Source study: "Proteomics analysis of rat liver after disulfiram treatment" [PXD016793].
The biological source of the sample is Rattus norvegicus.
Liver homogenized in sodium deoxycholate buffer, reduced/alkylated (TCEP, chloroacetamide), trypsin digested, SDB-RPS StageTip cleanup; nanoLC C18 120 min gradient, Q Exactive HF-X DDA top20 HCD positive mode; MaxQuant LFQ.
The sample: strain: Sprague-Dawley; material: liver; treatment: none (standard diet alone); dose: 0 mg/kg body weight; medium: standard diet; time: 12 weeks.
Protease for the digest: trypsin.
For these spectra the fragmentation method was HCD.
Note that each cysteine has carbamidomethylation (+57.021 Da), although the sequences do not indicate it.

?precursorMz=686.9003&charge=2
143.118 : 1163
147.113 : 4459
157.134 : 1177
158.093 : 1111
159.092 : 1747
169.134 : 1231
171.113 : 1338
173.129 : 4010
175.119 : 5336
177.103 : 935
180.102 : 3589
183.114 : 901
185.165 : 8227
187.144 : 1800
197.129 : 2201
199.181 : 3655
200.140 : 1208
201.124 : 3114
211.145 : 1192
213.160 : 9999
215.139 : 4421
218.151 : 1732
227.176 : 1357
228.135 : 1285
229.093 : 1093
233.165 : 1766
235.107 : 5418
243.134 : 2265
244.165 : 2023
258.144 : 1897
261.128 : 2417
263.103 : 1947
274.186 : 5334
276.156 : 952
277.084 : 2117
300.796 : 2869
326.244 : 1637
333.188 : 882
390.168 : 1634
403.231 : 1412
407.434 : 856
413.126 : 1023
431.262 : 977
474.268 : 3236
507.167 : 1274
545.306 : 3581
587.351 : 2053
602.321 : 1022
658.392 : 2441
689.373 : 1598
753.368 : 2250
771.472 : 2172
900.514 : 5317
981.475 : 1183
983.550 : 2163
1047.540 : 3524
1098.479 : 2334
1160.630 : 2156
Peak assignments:
* 147.113 = y(1) +K
* 218.151 = y(2) +A
* 431.262 = y(4) +NV
* 545.306 = y(5) +N
* 658.392 = y(6) +I
* 771.472 = y(7) +L
* 900.514 = y(8) +E
* 1047.540 = y(9) +M(ox)
* 1160.630 = y(10) +I
* 213.160 = b(2) +VL
* 326.244 = b(3) +I
* 602.321 = b(5) +M(ox)E
* 200.140 = y(2)-H2O
* 201.124 = y(2)-NH3
* 983.550 = y(9)-CH4SO
* 185.165 = a(2)
* 390.168 = IM(ox)E internal
ID: VLIM(ox)ELINNVAK (very strong)
Modified residues: oxidation on M4 | Calculated monoisotopic mass: 1371.7796 Da | Error: +4.7 ppm | Intensity explained: 39% | Cleavages seen: 9 of 11 | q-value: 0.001 | Neutral mass: 1371.786 Da | Peptide ends: one end was not made by the enzyme